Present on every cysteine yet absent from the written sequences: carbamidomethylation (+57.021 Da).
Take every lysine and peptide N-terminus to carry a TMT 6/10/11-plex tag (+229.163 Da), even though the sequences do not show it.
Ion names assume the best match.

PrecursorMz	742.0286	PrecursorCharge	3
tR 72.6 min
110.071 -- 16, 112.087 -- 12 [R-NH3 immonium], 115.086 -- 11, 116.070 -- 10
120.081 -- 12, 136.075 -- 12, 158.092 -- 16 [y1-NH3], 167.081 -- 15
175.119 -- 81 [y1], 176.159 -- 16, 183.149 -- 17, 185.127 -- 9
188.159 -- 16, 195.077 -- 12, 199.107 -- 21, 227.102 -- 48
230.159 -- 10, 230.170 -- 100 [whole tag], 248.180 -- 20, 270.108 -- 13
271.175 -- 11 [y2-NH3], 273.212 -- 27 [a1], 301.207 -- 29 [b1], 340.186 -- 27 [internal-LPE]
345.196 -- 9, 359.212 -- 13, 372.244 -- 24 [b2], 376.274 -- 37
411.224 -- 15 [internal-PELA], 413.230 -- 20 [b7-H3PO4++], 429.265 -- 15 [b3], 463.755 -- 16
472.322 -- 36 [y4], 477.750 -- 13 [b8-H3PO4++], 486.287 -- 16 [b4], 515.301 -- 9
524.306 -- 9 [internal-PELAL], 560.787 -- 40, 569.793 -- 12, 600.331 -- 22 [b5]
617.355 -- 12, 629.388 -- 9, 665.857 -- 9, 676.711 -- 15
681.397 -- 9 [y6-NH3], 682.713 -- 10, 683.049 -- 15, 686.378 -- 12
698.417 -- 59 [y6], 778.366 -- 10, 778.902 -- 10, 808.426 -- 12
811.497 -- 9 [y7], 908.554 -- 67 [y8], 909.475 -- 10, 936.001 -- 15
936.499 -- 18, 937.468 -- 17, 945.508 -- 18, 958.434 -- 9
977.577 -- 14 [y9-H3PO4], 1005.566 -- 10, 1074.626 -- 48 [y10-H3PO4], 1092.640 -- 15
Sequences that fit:
  AAGGNS(+79.97)REPS(+79.97)PLPELALR, high
Elemental formula: C86[13C]4H153N26[15N]O34P2; Theoretical neutral mass: 2223.0653 Da; Precursor error: -0.6 ppm; Share of listed intensity explained: 52%; Bonds covered: 10 of 17; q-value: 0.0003; Species: Homo sapiens; Neutral mass: 2223.064 Da

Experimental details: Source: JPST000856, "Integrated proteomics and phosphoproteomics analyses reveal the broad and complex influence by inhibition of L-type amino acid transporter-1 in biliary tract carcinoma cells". Sample organism: Homo sapiens. Experimental condition: strain: KKU-100; material: biliary tract cancer cells; extract: IMAC phosphopeptide enrichment. Protease for the digest: trypsin. Data acquired on Q Exactive.